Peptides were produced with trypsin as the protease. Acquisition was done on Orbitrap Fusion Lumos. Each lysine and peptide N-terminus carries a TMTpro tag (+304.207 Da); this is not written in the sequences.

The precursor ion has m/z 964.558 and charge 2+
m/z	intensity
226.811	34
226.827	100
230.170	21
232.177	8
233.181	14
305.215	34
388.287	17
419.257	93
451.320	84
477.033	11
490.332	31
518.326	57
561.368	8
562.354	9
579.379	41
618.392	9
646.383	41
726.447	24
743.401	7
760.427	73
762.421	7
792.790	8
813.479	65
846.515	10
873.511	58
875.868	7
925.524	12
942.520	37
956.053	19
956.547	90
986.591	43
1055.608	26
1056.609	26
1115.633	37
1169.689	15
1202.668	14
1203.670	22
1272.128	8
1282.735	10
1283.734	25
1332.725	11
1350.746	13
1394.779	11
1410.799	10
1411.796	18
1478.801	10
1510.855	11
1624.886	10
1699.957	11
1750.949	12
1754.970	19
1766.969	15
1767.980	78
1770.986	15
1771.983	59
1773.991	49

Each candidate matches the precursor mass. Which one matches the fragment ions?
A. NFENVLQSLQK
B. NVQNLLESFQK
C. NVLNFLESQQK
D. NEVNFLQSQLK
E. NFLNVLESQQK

B

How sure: 0.99
Annotated peaks: y1+ 451.32, y2+ 579.38, y3+ 726.45, y4+ 813.48, y5+ 942.52, y6+ 1055.61, y8+ 1282.74, y9+ 1410.80, b1+ 419.26, b2+ 518.33, b3+ 646.38, b4+ 760.43, b5+ 873.51, b6+ 986.59, b7+ 1115.63, b8+ 1202.67, y2-H2O+ 561.37, y2-NH3+ 562.35, b4-NH3+ 743.40, b9-NH3+ 1332.73, a2+ 490.33, a3+ 618.39, precursor-NH3++ 956.05, tag ion 305.22, y6+ isotope 1056.61